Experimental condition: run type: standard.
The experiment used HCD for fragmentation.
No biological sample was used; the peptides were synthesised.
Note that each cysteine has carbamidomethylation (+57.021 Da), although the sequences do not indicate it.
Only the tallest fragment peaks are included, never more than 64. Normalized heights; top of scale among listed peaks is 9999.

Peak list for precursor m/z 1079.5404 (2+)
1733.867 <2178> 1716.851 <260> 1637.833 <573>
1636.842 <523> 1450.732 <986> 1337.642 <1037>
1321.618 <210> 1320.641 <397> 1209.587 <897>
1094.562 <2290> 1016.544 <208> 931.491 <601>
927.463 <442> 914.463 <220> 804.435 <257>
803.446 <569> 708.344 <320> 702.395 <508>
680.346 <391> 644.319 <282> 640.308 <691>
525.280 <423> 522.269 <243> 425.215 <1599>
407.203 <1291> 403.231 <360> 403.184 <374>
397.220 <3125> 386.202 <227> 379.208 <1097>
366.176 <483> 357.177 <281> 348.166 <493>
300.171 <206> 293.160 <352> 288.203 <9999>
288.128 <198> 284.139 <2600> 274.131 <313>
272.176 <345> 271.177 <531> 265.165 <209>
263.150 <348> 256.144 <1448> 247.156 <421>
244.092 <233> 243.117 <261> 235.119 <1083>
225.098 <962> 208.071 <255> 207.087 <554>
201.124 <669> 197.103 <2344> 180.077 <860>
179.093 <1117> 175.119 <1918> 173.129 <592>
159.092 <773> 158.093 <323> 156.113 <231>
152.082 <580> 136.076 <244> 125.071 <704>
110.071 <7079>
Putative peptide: SLSHPWLQDYQTWLDLR (prob. 99%)
Modified residues: none; Intensity explained: 83%; Bond coverage: 13 of 16; Neutral mass: 2157.066 Da
Assignments:
1733.867 <2178>[y13] 1716.851 <260>[y13-NH3] 1637.833 <573>[?]
1636.842 <523>[?] 1450.732 <986>[y11] 1337.642 <1037>[y10]
1321.618 <210>[?] 1320.641 <397>[y10-NH3] 1209.587 <897>[y9]
1094.562 <2290>[y8] 1016.544 <208>[?] 931.491 <601>[y7]
927.463 <442>[y14-NH3²⁺] 914.463 <220>[y7-NH3] 804.435 <257>[?]
803.446 <569>[y6] 708.344 <320>[b6] 702.395 <508>[y5]
680.346 <391>[?] 644.319 <282>[?] 640.308 <691>[internal PWLQD]
525.280 <423>[internal PWLQ] 522.269 <243>[b5] 425.215 <1599>[b4]
407.203 <1291>[b4-H2O] 403.231 <360>[y3] 403.184 <374>[?]
397.220 <3125>[a4] 386.202 <227>[y3-NH3] 379.208 <1097>[?]
366.176 <483>[?] 357.177 <281>[internal LQD] 348.166 <493>[?]
300.171 <206>[internal WL] 293.160 <352>[?] 288.203 <9999>[y2]
288.128 <198>[?] 284.139 <2600>[internal PW] 274.131 <313>[?]
272.176 <345>[internal WL-CO] 271.177 <531>[y2-NH3] 265.165 <209>[?]
263.150 <348>[?] 256.144 <1448>[internal PW-CO] 247.156 <421>[?]
244.092 <233>[internal QD] 243.117 <261>[?] 235.119 <1083>[internal HP]
225.098 <962>[internal SH] 208.071 <255>[?] 207.087 <554>[internal SH-H2O]
201.124 <669>[b2] 197.103 <2344>[internal SH-CO] 180.077 <860>[?]
179.093 <1117>[?] 175.119 <1918>[y1] 173.129 <592>[a2]
159.092 <773>[imm(W)] 158.093 <323>[y1-NH3] 156.113 <231>[?]
152.082 <580>[?] 136.076 <244>[imm(Y)] 125.071 <704>[?]
110.071 <7079>[imm(H)]